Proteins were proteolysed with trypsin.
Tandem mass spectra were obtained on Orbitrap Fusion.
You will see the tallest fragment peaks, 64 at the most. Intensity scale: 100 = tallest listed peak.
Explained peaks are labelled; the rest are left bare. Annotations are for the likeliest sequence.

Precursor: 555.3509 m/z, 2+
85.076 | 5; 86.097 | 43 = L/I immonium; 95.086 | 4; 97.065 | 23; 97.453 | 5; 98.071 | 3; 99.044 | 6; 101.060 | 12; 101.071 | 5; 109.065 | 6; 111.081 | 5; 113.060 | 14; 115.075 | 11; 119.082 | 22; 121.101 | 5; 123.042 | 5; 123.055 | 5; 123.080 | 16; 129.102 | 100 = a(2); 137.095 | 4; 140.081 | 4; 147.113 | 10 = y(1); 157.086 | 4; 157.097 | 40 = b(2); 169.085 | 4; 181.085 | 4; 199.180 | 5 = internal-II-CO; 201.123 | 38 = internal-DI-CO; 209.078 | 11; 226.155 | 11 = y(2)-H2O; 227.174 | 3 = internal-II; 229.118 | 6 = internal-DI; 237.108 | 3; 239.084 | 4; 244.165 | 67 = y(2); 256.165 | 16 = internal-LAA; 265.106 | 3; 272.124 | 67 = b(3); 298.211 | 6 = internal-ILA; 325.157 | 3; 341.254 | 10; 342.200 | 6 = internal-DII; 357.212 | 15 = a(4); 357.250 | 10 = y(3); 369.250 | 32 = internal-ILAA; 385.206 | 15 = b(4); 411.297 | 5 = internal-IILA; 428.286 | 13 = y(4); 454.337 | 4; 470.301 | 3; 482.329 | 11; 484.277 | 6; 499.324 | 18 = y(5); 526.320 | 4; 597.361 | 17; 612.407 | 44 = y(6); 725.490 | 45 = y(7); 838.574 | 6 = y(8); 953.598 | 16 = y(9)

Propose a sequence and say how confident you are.
GVDIILAALPK
Reliability: 0.99